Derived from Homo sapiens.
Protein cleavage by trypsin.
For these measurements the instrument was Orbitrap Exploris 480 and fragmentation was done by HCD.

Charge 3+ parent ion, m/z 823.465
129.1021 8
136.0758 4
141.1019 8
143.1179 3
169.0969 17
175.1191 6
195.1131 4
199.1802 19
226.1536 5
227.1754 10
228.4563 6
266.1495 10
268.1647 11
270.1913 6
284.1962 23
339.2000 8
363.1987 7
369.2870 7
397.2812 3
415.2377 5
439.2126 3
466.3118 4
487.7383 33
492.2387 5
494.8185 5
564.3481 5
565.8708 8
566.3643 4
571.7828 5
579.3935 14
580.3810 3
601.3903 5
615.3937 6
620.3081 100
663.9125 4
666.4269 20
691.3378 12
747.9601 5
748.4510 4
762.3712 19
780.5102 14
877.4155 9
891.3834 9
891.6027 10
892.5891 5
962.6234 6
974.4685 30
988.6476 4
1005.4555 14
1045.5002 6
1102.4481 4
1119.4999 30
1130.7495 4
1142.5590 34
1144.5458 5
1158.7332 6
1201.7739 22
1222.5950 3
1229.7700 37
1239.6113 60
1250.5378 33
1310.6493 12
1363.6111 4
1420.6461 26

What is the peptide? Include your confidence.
{"RIPVLSPKPAVAPPAPPSSSQLCR": "near certain"}

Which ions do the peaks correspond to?
141.1019: int PA-28
169.0969: int PA
175.1191: y1
195.1131: int PP
226.1536: int PK
266.1495: int APP
268.1647: int PAV
270.1913: b2
339.2000: int PAVA
439.2126: y8^2
466.3118: b4
487.7383: y9^2
494.8185: b9^2
564.3481: int PKPAVA
571.7828: y11^2
579.3935: b5
615.3937: b12^2
620.3081: y12^2
663.9125: b13^2
666.4269: b6
747.9601: b15^2
877.4155: y8
974.4685: y9
1045.5002: y10
1142.5590: y11
1158.7332: b11
1201.7739: a12
1222.5950: y12-17
1229.7700: b12
1239.6113: y12
1310.6493: y13
Probable co-eluting peptide: LIGLMNNEAAQESTR [z=2] - b2 227.1754, b3 284.1962, y3 363.1987, b4 397.2812, y4 492.2387, y6 691.3378, y7 762.3712, y9 1005.4555, y10 1119.4999, y11 1250.5378, y13 1420.6461